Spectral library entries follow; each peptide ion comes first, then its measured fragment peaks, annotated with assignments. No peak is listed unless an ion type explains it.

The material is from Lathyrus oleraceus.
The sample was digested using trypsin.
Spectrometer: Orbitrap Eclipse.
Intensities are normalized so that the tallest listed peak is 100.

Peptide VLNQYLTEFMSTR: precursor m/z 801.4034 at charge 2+
120.081: 5.8 (imm F)
136.075: 14.4 (imm Y)
175.119: 16.2 (y1)
185.165: 29.0 (a2)
213.160: 14.3 (b2)
228.135: 5.5 (internal-LN)
243.109: 29.2 (internal-NQ)
327.203: 9.6 (b3)
356.193: 6.9 (internal-LNQ)
363.199: 13.2 (y3)
406.172: 16.1 (internal-NQY)
455.262: 7.7 (b4)
494.240: 11.6 (y4)
519.257: 6.3 (internal-LNQY)
601.302: 4.1 (b5-NH3)
618.323: 10.1 (b5)
629.299: 4.8 (y10-H2O++)
641.308: 29.6 (y5)
770.350: 28.9 (y6)
853.383: 4.1 (y7-H2O)
871.397: 85.4 (y7)
966.467: 6.6 (y8-H2O)
984.480: 100.0 (y8)
1147.544: 83.6 (y9)
1258.575: 7.5 (y10-NH3)
1275.600: 26.0 (y10)
1389.642: 21.0 (y11)
Est. probability: 99%

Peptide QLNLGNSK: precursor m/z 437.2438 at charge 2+
84.044: 44.9 (imm Q-NH3)
84.081: 51.7 (imm K-NH3)
86.096: 76.9 (imm L/I)
87.055: 16.4 (imm N)
129.102: 60.9 (y1-H2O)
130.086: 27.8 (y1-NH3)
147.113: 35.3 (y1)
200.139: 19.9 (internal-LN-CO)
214.155: 38.9 (a2)
216.134: 17.6 (y2-H2O)
224.139: 25.2 (b2-H2O)
225.123: 19.2 (b2-NH3)
228.135: 14.6 (internal-LN)
234.145: 53.6 (y2)
338.182: 21.7 (b3-H2O)
339.166: 53.8 (b3-NH3)
348.188: 15.7 (y3)
388.183: 15.4 (y4-NH3)
405.210: 100.0 (y4)
428.238: 60.4 (p-H2O++)
508.288: 11.8 (b5-H2O)
518.293: 40.8 (y5)
614.324: 12.9 (y6-H2O)
615.309: 39.1 (y6-NH3)
622.330: 16.6 (b6-H2O)
632.336: 54.3 (y6)
Est. probability: 99%

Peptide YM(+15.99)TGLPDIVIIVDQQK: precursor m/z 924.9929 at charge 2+
129.101: 12.0 (y1-H2O)
136.075: 38.3 (imm Y)
213.086: 11.0 (internal-PD)
249.089: 16.3 (internal-M(+15.99)T)
311.105: 51.3 (b2)
326.170: 24.8 (internal-LPD)
348.156: 11.2 (b3-CH4SO)
386.205: 13.0 (y3-NH3)
412.152: 15.8 (b3)
419.195: 13.3 (internal-M(+15.99)TGL)
425.239: 27.8 (internal-PDIV)
451.163: 17.8 (b4-H2O)
469.175: 30.1 (b4)
518.259: 51.8 (y4)
538.323: 38.2 (internal-PDIVI)
554.264: 35.6 (a5)
564.249: 24.5 (b5-H2O)
582.260: 19.7 (b5)
617.325: 45.7 (y5)
651.406: 30.2 (internal-PDIVII)
730.409: 35.5 (y6)
843.492: 28.7 (y7)
942.562: 15.3 (y8)
1267.728: 100.0 (y11)
Est. probability: 99%

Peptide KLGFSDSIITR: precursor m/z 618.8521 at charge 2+
86.096: 34.5 (imm L/I)
120.081: 45.9 (imm F)
175.119: 46.2 (y1)
224.176: 15.0 (b2-H2O)
242.187: 26.4 (b2)
589.367: 57.0 (y5)
704.397: 16.1 (y6)
791.427: 53.2 (y7)
938.492: 15.7 (y8)
995.517: 100.0 (y9)
1108.599: 24.5 (y10)
Est. probability: 99%